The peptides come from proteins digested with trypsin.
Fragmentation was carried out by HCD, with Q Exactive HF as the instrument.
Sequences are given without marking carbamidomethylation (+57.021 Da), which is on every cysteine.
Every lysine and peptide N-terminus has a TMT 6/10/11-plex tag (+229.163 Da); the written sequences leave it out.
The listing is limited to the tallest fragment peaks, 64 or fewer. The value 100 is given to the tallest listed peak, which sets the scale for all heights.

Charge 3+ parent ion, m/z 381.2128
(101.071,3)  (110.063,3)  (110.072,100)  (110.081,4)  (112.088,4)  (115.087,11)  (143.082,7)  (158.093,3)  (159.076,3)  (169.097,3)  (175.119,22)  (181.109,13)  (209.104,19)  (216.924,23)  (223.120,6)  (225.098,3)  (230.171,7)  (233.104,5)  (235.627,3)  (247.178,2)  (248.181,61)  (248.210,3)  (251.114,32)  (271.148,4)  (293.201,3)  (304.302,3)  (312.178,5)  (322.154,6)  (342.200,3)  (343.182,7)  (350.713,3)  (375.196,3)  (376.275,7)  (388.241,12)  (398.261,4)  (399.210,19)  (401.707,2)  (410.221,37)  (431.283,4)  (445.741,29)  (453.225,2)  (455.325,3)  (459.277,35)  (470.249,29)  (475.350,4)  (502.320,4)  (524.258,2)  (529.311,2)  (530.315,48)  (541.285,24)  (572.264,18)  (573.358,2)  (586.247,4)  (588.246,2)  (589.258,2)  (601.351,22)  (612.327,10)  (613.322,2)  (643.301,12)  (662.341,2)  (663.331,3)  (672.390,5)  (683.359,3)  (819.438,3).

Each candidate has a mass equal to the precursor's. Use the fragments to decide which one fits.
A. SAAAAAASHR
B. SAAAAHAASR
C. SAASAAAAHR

Candidate A. The b and y ion matches total 14 for A, 9 for B and 5 for C.

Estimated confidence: 0.90
Assigned peaks:
* 110.072 = Imm-H
* 112.088 = Imm-R-NH3
* 115.087 = int AA-CO
* 143.082 = int AA
* 158.093 = y1-NH3
* 159.076 = int AS
* 175.119 = y1
* 225.098 = int SH
* 230.171 = intact tag
* 235.627 = y4++
* 271.148 = y5++
* 312.178 = y2
* 388.241 = b2
* 399.210 = y3
* 431.283 = a3
* 453.225 = y4-NH3
* 459.277 = b3
* 470.249 = y4
* 502.320 = a4
* 524.258 = y5-NH3
* 530.315 = b4
* 541.285 = y5
* 573.358 = a5
* 601.351 = b5
* 612.327 = y6
* 672.390 = b6
* 683.359 = y7